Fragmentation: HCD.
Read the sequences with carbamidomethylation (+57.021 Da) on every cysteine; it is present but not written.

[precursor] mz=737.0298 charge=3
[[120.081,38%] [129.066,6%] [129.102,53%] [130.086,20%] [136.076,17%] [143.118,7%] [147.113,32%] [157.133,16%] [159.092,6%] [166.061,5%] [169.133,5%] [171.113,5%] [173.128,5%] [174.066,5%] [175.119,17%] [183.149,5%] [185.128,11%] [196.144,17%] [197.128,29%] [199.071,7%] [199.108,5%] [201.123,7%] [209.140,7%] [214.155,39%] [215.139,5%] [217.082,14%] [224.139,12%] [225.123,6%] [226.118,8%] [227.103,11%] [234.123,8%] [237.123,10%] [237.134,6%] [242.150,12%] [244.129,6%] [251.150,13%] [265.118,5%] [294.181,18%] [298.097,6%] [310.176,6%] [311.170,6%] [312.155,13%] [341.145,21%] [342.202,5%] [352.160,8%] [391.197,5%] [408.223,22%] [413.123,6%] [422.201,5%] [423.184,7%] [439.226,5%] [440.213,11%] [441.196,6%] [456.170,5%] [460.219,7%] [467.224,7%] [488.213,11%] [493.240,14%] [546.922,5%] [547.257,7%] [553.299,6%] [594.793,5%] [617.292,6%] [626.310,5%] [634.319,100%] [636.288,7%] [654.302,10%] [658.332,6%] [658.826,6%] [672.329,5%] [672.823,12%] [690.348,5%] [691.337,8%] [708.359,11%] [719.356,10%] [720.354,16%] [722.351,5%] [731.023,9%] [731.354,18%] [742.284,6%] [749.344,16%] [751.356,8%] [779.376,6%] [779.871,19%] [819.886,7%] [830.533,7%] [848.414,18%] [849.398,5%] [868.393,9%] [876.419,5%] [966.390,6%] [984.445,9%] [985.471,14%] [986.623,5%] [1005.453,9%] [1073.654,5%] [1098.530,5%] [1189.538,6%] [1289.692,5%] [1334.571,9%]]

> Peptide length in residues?
Length: 18 residues.

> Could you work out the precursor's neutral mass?
2208.068 Da, i.e. (m/z − 1.00728) × 3.

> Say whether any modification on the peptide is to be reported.
No, nothing to report.

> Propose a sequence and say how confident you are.
QLSELHCDKLHVDPENFK 0.99

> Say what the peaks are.
634.319 → y5
129.102 → y1-H2O
214.155 → a2
120.081 → immonium F
147.113 → y1
408.223 → y3
341.145 → int PEN
130.086 → y1-NH3
779.871 → b13-NH3^2
294.181 → y2
848.414 → y7
731.354 → precursor-NH3^3
749.344 → y6
217.082 → int SE
493.240 → y8^2
985.471 → y8
251.150 → int LH
312.155 → b3-NH3
224.139 → b2-H2O
242.150 → b2
672.823 → b11-NH3^2
488.213 → int PENF
440.213 → b4-H2O
708.359 → b6
227.103 → int PE
731.023 → precursor-H2O^3
868.393 → b7
352.160 → int HVD
751.356 → y12^2
691.337 → b6-NH3
209.140 → int HV-CO
199.071 → int SE-H2O
201.123 → int LS
819.886 → y13^2
467.224 → int SELH
547.257 → b9-H2O^2
617.292 → y5-NH3
441.196 → b4-NH3
966.390 → b8-NH3
244.129 → int DK
237.134 → int HV
779.376 → b13-H2O^2
311.170 → b3-H2O
553.299 → b5-H2O
225.123 → b2-NH3
298.097 → int HC
413.123 → int HCD
391.197 → y3-NH3
199.108 → int PE-CO
456.170 → int DPEN
672.329 → b11-H2O^2
722.351 → b12-NH3^2
173.128 → int LS-CO

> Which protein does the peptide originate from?
Hemoglobin subunit gamma-2 (HBG2, P69892), residues 88 to 105; the same sequence is also encoded elsewhere (other genes: 1).